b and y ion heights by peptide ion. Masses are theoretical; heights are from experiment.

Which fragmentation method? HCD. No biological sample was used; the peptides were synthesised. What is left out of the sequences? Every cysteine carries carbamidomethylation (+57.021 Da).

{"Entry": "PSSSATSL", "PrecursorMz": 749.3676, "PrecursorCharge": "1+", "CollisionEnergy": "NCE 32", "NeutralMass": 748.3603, "peaks": [[185.0921, 100, "b_2"], [219.1339, 29, "y_2"], [272.1241, 57, "b_3"], [320.1816, 17, "y_3"], [359.1561, 43, "b_4"], [430.1932, 89, "b_5"], [478.2508, 6, "y_5"], [531.2409, 53, "b_6"], [618.2729, 20, "b_7"]]}

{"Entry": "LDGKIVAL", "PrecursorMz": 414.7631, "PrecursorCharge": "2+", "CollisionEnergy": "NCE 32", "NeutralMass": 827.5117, "peaks": [[132.1019, 85, "y_1"], [203.1390, 35, "y_2"], [229.1183, 27, "b_2"], [286.1397, 9, "b_3"], [302.2074, 4, "y_3"], [414.2347, 100, "b_4"], [527.3188, 21, "b_5"], [543.3865, 3, "y_5"], [600.4079, 21, "y_6"], [626.3872, 13, "b_6"], [697.4243, 16, "b_7"]]}

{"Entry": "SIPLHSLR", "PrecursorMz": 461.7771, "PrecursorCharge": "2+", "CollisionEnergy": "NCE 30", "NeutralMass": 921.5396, "peaks": [[175.1190, 3, "y_1"], [201.1234, 8, "b_2"], [256.6506, 23, "y_4(2+)"], [288.2030, 1, "y_2"], [313.1927, 8, "y_5(2+)"], [318.1792, 5, "b_6(2+)"], [361.7190, 100, "y_6(2+)"], [375.2350, 10, "y_3"], [512.2939, 38, "y_4"], [625.3780, 11, "y_5"], [635.3511, 2, "b_6"], [722.4308, 71, "y_6"]]}

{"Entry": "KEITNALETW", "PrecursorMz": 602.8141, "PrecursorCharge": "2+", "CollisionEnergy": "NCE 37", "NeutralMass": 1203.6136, "peaks": [[205.0972, 100, "y_1"], [258.1448, 8, "b_2"], [306.1448, 73, "y_2"], [329.1819, 10, "b_6(2+)"], [371.2289, 14, "b_3"], [472.2766, 9, "b_4"], [586.3195, 8, "b_5"], [657.3566, 48, "b_6"], [770.4407, 20, "b_7"], [899.4833, 19, "b_8"], [1000.5309, 6, "b_9"]]}

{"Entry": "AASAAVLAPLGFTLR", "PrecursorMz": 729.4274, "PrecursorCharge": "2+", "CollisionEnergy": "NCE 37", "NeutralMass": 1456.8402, "peaks": [[143.0815, 14, "b_2"], [175.1190, 17, "y_1"], [230.1135, 38, "b_3"], [288.2030, 4, "y_2"], [301.1506, 33, "b_4"], [372.1878, 34, "b_5"], [389.2507, 4, "y_3"], [402.2423, 2, "y_7(2+)"], [471.2562, 13, "b_6"], [536.3191, 3, "y_4"], [584.3402, 3, "b_7"], [593.3406, 8, "y_5"], [706.4246, 3, "y_6"], [803.4774, 100, "y_7"], [874.5145, 72, "y_8"], [987.5986, 81, "y_9"], [1086.6670, 33, "y_10"], [1157.7041, 17, "y_11"], [1228.7412, 3, "y_12"], [1315.7732, 1, "y_13"]]}

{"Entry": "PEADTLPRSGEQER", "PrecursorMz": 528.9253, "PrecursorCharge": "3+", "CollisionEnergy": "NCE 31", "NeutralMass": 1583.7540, "peaks": [[175.1190, 8, "y_1"], [227.1026, 20, "b_2"], [298.1397, 4, "b_3"], [413.1667, 4, "b_4"], [432.2201, 3, "y_3"], [479.7387, 7, "y_8(2+)"], [514.2144, 1, "b_5"], [536.2807, 4, "y_9(2+)"], [586.8046, 40, "y_10(2+)"], [644.3180, 19, "y_11(2+)"], [679.8366, 100, "y_12(2+)"], [705.3162, 2, "y_6"], [744.3578, 84, "y_13(2+)"]]}

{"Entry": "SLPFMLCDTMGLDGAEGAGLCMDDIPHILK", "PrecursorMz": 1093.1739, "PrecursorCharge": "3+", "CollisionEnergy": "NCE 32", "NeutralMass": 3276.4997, "peaks": [[147.1128, 12, "y_1"], [201.1234, 14, "b_2"], [260.1969, 17, "y_2"], [298.1761, 10, "b_3"], [373.2809, 11, "y_3"], [445.2445, 5, "b_4"], [510.3398, 6, "y_4"], [576.2850, 8, "b_5"], [607.3926, 100, "y_5"], [621.3045, 10, "y_10(2+)"], [677.8465, 3, "y_11(2+)"], [689.3691, 3, "b_6"], [706.3572, 3, "y_12(2+)"], [720.4767, 23, "y_6"], [741.8758, 3, "y_13(2+)"], [834.9078, 4, "y_15(2+)"], [835.5036, 13, "y_7"], [849.3997, 2, "b_7"], [950.5306, 20, "y_8"], [1081.5710, 16, "y_9"], [1241.6017, 32, "y_10"], [1295.0763, 5, "y_24(2+)"], [1351.6183, 3, "y_25(2+)"], [1354.6858, 8, "y_11"], [1411.7073, 25, "y_12"], [1482.7444, 8, "y_13"], [1539.7657, 18, "y_14"], [1668.8083, 5, "y_15"], [1796.8669, 4, "y_17"], [1911.8939, 3, "y_18"]]}